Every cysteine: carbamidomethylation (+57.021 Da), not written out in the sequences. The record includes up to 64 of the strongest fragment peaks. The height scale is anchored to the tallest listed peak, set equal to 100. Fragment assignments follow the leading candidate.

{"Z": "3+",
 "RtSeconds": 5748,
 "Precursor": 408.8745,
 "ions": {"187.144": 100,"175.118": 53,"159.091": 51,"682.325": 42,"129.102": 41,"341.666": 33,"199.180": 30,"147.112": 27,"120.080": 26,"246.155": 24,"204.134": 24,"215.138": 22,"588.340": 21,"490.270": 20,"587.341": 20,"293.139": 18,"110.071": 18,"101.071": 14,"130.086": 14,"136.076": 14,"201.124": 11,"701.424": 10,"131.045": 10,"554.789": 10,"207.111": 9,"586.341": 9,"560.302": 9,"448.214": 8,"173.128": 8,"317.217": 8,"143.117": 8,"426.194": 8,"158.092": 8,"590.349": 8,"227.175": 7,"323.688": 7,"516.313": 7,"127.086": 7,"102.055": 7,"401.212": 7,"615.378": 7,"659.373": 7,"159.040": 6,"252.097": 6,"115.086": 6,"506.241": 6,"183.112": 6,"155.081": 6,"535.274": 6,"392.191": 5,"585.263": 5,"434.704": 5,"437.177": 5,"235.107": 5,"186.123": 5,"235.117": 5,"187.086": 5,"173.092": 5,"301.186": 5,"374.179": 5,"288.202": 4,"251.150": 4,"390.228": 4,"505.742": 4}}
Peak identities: 110.07 is Imm-H | 158.09 is y1-NH3 | 159.09 is Imm-W | 175.12 is y1 | 187.14 is a2 | 215.14 is b2 | 235.12 is PH internal | 246.16 is y2 | 293.14 is y5(2+) | 341.67 is y6(2+) | 426.19 is y7-NH3(2+) | 434.70 is y7(2+) | 437.18 is PHSD internal | 448.21 is y4 | 505.74 is y9(2+) | 682.33 is y6
Top candidate: TIAAWPHSDAR (confidence 0.99)
Modifications: none; Theoretical neutral mass: 1223.6047 Da; Protein: Leucine-rich repeat neuronal protein 4 (LRRN4, Q8WUT4); Residues: 416-426; Measured neutral mass: 1223.602 Da; Order taken from the database: T1-I2, S8-D9

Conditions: The material is from Homo sapiens. The sample: material: primary fallopian tube epithelial cells. Digest: trypsin. Fragmentation used: HCD.